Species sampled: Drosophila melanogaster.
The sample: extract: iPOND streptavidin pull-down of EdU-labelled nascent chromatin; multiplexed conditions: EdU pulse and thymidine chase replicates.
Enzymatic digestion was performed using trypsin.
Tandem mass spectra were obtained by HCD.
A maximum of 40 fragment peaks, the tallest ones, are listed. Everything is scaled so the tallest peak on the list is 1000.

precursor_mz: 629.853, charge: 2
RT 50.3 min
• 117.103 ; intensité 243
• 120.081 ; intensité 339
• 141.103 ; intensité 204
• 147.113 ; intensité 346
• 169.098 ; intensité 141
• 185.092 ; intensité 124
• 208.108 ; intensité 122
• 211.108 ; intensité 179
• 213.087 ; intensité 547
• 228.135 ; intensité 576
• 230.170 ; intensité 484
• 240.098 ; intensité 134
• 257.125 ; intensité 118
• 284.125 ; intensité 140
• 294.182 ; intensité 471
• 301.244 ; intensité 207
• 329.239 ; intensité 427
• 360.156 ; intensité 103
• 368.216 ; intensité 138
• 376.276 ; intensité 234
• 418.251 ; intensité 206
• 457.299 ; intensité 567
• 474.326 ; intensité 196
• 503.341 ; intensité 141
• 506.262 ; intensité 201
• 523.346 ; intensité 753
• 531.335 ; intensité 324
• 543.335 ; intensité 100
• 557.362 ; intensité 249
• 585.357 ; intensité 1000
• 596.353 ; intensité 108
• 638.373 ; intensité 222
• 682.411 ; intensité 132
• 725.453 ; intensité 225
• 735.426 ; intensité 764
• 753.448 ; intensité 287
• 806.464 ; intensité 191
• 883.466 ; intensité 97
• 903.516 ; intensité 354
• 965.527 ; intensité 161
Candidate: VQQPAPDFK[+229.1629] 99%
Theoretical neutral mass: 1257.6920 Da | Intensity explained: 39% | From protein: Thioredoxin-dependent peroxide reductase, mitochondrial (Prx3, Q9VEJ0) | Location: 42-50 | Residues the ladder does not order: V1-Q2
Explained peaks:
• 117.103 ; intensité 243 "?"
• 120.081 ; intensité 339 "imm. F"
• 141.103 ; intensité 204 "?"
• 147.113 ; intensité 346 "?"
• 169.098 ; intensité 141 "?"
• 185.092 ; intensité 124 "?"
• 208.108 ; intensité 122 "?"
• 211.108 ; intensité 179 "b2-NH3"
• 213.087 ; intensité 547 "?"
• 228.135 ; intensité 576 "b2"
• 230.170 ; intensité 484 "tag ion"
• 240.098 ; intensité 134 "?"
• 257.125 ; intensité 118 "?"
• 284.125 ; intensité 140 "internal-APD"
• 294.182 ; intensité 471 "?"
• 301.244 ; intensité 207 "?"
• 329.239 ; intensité 427 "?"
• 360.156 ; intensité 103 "internal-PDF"
• 368.216 ; intensité 138 "y4(2+)"
• 376.276 ; intensité 234 "y1"
• 418.251 ; intensité 206 "?"
• 457.299 ; intensité 567 "?"
• 474.326 ; intensité 196 "?"
• 503.341 ; intensité 141 "?"
• 506.262 ; intensité 201 "?"
• 523.346 ; intensité 753 "y2"
• 531.335 ; intensité 324 "?"
• 543.335 ; intensité 100 "?"
• 557.362 ; intensité 249 "?"
• 585.357 ; intensité 1000 "?"
• 596.353 ; intensité 108 "?"
• 638.373 ; intensité 222 "y3"
• 682.411 ; intensité 132 "?"
• 725.453 ; intensité 225 "?"
• 735.426 ; intensité 764 "y4"
• 753.448 ; intensité 287 "?"
• 806.464 ; intensité 191 "y5"
• 883.466 ; intensité 97 "?"
• 903.516 ; intensité 354 "y6"
• 965.527 ; intensité 161 "?"